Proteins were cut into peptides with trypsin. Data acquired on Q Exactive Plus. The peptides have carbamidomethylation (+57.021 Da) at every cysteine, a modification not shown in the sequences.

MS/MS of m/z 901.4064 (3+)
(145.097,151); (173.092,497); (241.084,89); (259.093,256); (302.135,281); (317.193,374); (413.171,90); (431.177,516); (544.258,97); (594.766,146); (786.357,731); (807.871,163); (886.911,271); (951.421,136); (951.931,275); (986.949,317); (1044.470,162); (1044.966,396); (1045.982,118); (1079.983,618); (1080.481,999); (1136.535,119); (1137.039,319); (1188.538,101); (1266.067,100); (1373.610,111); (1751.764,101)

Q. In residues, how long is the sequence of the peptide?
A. 25 amino acid residues.

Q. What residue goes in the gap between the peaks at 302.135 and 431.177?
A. Gap: 129.042 | Match: glutamate (E) | Residue mass: 129.043

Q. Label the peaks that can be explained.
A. 317.193: y3+, 786.357: y7+, 1188.538: y10+, 594.766: y10++, 807.871: y14++, 886.911: y16++, 951.421: y17++, 986.949: y18++, 1044.470: y19++, 1079.983: y20++, 1136.535: y21++, 173.092: b2+, 302.135: b3+, 431.177: b4+, 544.258: b5+, 413.171: b4-H2O+, 145.097: a2+, 241.084: EE-H2O internal, 259.093: EE internal, 951.931: y17++ 13C, 1044.966: y19++ 13C, 1080.481: y20++ 13C

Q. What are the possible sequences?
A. TAEEIADAESAPLTDMRDPCPDAAR (99%)

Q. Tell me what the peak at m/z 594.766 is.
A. The signal at m/z 594.766 corresponds to y10++, namely the last 10 residues (MRDPCPDAAR), charge 2+.

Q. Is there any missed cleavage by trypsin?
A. 1, namely after R17.